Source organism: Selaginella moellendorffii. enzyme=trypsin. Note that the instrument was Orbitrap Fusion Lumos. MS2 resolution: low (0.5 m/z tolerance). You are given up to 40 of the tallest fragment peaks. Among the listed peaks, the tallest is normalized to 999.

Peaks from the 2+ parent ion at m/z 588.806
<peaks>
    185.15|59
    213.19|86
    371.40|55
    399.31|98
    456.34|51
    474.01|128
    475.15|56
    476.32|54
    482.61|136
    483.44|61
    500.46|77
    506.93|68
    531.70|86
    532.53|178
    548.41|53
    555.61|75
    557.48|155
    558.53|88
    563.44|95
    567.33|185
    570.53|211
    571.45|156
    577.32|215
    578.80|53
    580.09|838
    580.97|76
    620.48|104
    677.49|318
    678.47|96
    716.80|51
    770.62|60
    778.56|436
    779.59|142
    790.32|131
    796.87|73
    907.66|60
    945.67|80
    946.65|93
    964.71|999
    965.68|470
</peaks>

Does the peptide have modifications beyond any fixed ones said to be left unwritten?
Modifications to report: none.

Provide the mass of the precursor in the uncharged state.
First m/z − 1.00728, then × 2: 1175.597 Da.

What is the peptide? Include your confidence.
1. IVGETGGSMLGR - 99%

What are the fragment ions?
b(2) 213.19, a(4) 371.40, b(4) 399.31, y(10)-H2O++ 474.01, b(5) 500.46, y(11)++ 532.53, b(6) 557.48, y(5) 563.44, precursor-H2O++ 580.09, y(6) 620.48, y(7) 677.49, y(7) 13C 678.47, y(8) 778.56, y(8) 13C 779.59, y(9) 907.66, b(10) 945.67, y(10)-H2O 946.65, y(10) 964.71, y(10) 13C 965.68